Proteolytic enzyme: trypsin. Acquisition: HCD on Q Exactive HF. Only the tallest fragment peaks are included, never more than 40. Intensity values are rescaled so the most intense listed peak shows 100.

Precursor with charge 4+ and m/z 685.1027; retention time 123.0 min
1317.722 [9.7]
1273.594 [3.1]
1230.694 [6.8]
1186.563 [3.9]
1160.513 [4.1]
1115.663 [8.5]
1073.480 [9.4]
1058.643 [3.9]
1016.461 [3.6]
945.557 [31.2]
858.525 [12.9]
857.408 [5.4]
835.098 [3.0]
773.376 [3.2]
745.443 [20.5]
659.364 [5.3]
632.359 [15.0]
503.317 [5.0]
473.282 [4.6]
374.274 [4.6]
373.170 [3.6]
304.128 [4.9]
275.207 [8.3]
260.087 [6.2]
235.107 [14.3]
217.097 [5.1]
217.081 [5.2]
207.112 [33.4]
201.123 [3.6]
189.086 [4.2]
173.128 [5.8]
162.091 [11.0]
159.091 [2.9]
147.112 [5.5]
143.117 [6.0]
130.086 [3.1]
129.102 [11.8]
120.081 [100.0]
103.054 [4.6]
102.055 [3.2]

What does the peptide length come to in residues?
It contains 25 residues.

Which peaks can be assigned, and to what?
147.112: y1 | 275.207: y2 | 374.274: y3 | 503.317: y4 | 632.359: y5 | 745.443: y6 | 858.525: y7 | 945.557: y8 | 473.282: y8++ | 1058.643: y9 | 1115.663: y10 | 1230.694: y11 | 1317.722: y12 | 659.364: y12++ | 835.098: y23+++ | 235.107: b2 | 129.102: y1-H2O | 130.086: y1-NH3 | 217.097: b2-H2O | 304.128: b3-H2O | 207.112: a2 | 173.128: LS-CO internal | 189.086: SE-CO internal | 201.123: LS internal | 217.081: SE internal | 260.087: SDG internal | 373.170: GLSD internal | 102.055: imm(E) | 120.081: imm(F)

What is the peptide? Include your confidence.
FSSELSRAENEGLSDGLSLIEEVKK, secure

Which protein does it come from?
Thylakoid lumenal 29 kDa protein, chloroplastic (TL29, P82281, Arabidopsis thaliana), residues 142 to 166 (other genes whose proteins hold it: 2).

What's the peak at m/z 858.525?
The signal at m/z 858.525 is annotated y7: the last 7 residues (LIEEVKK), charge 1+.

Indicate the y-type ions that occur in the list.
y1, y2, y3, y4, y5, y6, y7, y8, y9, y10, y11, y12 and y23.

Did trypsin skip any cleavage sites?
Missed cleavages: 2; C-terminal to R7 and K24.